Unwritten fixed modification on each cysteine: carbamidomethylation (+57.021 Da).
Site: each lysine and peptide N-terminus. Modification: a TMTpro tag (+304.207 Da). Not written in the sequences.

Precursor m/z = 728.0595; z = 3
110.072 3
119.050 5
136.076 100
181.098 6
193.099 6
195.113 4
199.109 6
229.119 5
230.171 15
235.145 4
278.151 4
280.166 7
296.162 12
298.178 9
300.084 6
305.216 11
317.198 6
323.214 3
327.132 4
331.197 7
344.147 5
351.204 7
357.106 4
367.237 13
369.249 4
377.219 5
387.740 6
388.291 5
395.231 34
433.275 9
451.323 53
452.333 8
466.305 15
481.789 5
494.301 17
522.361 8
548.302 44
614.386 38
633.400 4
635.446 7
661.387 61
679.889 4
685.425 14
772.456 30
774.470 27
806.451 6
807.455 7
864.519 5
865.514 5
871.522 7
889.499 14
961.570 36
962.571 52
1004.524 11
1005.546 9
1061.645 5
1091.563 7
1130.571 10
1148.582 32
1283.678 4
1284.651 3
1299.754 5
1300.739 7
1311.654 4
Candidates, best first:
1) QDILDDSGYVSAYK	0.99
Mods: only the fixed ones
Elemental formula: C85[13C]14H154N18[15N]4O32
Theoretical neutral mass: 2181.1451 Da
Intensity explained: 55%
Backbone bonds with an ion: 13 of 13
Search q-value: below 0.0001
From protein: Tubulin polymerization-promoting protein family member 3 (Tppp3, Q9CRB6)
Order not fixed by the main ion series: none
Identified fragments:
Imm-Y	136.08
internal-DI	229.12
tag ion	305.22
internal-LDD	344.15
b1	433.28
y1	451.32
b2	548.30
y2	614.39
b3	661.39
y3	685.43
y4	772.46
b4	774.47
y5	871.52
b5	889.50
b6	1004.52
b7	1091.56
b8-H2O	1130.57
b8	1148.58
b9	1311.65

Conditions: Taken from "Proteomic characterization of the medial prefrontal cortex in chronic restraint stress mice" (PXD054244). Organism: Mus musculus. Sample conditions: material: medial prefrontal cortex. Enzyme: trypsin. For these measurements the instrument was Orbitrap Fusion Lumos.